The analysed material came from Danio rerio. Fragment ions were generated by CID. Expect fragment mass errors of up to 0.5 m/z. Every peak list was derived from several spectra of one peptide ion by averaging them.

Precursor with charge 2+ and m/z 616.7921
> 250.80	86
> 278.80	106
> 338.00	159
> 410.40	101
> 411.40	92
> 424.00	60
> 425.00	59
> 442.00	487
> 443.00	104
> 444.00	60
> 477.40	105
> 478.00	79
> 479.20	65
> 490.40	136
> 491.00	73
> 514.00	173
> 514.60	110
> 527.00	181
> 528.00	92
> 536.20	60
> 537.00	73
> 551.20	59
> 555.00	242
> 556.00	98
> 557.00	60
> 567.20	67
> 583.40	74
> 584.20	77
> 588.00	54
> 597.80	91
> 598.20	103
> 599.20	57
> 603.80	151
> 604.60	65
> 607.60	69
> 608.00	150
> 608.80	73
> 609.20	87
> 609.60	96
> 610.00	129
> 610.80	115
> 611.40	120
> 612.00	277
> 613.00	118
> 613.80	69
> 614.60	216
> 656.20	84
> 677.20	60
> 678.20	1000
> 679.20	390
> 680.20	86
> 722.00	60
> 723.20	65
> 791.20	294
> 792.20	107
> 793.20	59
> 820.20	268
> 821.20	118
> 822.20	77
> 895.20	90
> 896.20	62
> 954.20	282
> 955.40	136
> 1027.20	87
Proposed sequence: MFYLGPGEYR
ID confidence: confident
Elemental formula: C58H81N13O15S; Explained intensity: 51%; Backbone bonds with an ion: 6 of 9; Order not shown by the fragments: P6-E8, Y9-R10
Annotation: 338.00 -> y2+ +YR; 678.20 -> y6+; 791.20 -> y7+ +L; 954.20 -> y8+ +Y; 551.20 -> y9++ +F; 278.80 -> b2+ +MF; 442.00 -> b3+ +Y; 555.00 -> b4+ +L; 612.00 -> b5+ +G; 895.20 -> b8+ +PGE; 424.00 -> b3-H2O+; 537.00 -> b4-H2O+; 250.80 -> a2+; 527.00 -> a4+; 607.60 -> precursor-H2O++; 443.00 -> b3+ M+1; 556.00 -> b4+ M+1; 613.00 -> b5+ M+1; 679.20 -> y6+ M+1; 792.20 -> y7+ M+1; 896.20 -> b8+ M+1